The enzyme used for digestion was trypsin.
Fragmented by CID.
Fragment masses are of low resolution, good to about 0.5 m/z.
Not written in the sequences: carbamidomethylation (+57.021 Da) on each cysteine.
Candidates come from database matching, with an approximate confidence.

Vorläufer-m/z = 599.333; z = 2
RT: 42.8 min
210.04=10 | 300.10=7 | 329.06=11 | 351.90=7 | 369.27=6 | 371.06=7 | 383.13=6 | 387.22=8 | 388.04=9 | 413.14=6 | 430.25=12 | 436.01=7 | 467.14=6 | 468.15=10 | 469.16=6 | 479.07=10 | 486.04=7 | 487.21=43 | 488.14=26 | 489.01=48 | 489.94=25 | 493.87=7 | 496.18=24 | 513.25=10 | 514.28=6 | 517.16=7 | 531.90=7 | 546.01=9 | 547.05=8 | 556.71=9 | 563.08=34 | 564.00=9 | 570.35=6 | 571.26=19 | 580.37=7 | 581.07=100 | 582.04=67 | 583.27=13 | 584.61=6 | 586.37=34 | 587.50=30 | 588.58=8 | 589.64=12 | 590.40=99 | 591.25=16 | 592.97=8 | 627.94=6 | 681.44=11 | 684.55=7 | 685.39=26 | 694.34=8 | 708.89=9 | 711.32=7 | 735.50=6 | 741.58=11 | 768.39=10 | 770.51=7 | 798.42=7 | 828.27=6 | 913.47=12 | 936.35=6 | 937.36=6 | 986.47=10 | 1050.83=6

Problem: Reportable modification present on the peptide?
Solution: No.

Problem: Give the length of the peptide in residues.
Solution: It has 12 residues.

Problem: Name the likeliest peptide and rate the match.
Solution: QGVDIVVGTPGR
Estimated probability: 99%

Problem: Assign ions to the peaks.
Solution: y3 = 329.06, b4-NH3 = 383.13, y4-NH3 = 413.14, y4 = 430.25, y5 = 487.21, b5-NH3 = 496.18, b5 = 513.25, y6 = 586.37, parent-H2O^2 = 590.40, y7 = 685.39, b7-NH3 = 694.34, b7 = 711.32, b8 = 768.39, y8 = 798.42, y9 = 913.47

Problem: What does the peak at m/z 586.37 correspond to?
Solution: The signal at m/z 586.37 is annotated y6: the last 6 residues (VGTPGR), charge 1+.

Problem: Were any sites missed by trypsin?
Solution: Zero missed sites.